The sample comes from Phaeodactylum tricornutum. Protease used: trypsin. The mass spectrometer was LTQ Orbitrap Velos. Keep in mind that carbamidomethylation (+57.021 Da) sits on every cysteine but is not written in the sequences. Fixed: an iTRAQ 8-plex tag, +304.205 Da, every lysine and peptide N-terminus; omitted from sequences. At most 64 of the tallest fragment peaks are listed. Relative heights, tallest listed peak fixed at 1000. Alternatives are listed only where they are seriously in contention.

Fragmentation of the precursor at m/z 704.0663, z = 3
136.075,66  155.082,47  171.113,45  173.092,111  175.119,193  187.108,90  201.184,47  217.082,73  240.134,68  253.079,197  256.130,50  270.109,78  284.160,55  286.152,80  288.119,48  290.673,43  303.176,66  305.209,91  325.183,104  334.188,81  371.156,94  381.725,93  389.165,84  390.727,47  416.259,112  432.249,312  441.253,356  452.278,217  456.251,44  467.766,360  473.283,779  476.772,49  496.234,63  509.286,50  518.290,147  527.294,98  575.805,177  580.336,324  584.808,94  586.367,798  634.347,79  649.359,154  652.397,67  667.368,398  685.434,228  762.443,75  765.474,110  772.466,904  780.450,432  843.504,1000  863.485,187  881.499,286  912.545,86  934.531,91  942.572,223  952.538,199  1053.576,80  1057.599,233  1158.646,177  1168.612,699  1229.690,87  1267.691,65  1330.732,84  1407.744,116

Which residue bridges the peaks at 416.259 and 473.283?
A residue mass of 57.021, that of glycine (G), matches the observed gap of 57.024.

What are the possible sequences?
FQSLTATDVASVLGLQR [0.99]

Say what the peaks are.
internal TA-H2O (155.082), internal VA (171.113), internal TA (173.092), y1 (175.119), internal SV (187.108), internal TD (217.082), internal ATD-H2O (270.109), y2-NH3 (286.152), internal ATD (288.119), y2 (303.176), internal TATD (389.165), y3 (416.259), b1 (452.278), y4-NH3 (456.251), y4 (473.283), b2 (580.336), y5 (586.367), b3-H2O (649.359), b3 (667.368), y6 (685.434), b4-H2O (762.443), y7 (772.466), b4 (780.450), y8 (843.504), b5-H2O (863.485), b5 (881.499), b6-H2O (934.531), y9 (942.572), b6 (952.538), b7 (1053.576), y10 (1057.599), y11 (1158.646), b8 (1168.612), y12 (1229.690), b9 (1267.691), y13 (1330.732), b11-H2O (1407.744)

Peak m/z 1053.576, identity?
m/z 1053.576, ion b7, the first 7 residues (FQSLTAT), charge 1+.

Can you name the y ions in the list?
y1, y2, y3, y4, y5, y6, y7, y8, y9, y10, y11, y12 and y13.